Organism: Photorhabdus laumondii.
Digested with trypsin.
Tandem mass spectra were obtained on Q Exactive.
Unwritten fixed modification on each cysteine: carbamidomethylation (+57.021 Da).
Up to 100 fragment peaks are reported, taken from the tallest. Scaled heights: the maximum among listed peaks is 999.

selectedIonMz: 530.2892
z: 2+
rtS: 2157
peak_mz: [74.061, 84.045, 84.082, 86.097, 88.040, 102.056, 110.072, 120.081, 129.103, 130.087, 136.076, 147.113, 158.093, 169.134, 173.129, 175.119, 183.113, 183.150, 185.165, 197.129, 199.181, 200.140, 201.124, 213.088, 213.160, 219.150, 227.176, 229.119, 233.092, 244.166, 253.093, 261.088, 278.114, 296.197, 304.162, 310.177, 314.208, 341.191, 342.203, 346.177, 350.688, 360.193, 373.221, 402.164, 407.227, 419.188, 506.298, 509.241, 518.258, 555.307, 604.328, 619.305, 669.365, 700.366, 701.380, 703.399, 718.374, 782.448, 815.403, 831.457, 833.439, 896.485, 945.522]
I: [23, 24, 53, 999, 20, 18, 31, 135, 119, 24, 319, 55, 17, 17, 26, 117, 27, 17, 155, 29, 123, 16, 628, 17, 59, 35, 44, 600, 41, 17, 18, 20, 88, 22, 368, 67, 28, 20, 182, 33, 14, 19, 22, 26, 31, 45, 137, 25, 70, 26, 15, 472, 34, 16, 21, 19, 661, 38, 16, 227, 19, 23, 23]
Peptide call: DLIVTVDER (confident, 99%)
Formula: C45H78N12O17 | Precursor error: +2.9 ppm | Explained intensity: 75% | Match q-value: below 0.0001 | From protein: 2-hydroxyhepta-2,4-diene-1,7-dioate isomerase (GPY51_03485, A0A6L9JJM2) | Position in protein: 12-20 | Organism: Photorhabdus laumondii | Precursor neutral mass: 1058.564 Da
Peak assignments: immonium T at 74.06, immonium E-H2O at 84.05, immonium L/I at 86.10, a1 at 88.04, immonium E at 102.06, y1-NH3 at 158.09, y1 at 175.12, internal-IV-CO at 185.17, internal-LI-CO at 199.18, a2 at 201.12, internal-IV at 213.16, internal-LI at 227.18, b2 at 229.12, y2 at 304.16, a3 at 314.21, b3 at 342.20, y6-H2O^2 at 350.69, y3-NH3 at 402.16, y7-H2O^2 at 407.23, y3 at 419.19, y4 at 518.26, y5 at 619.31, y6-H2O at 700.37, y6 at 718.37, y7 at 831.46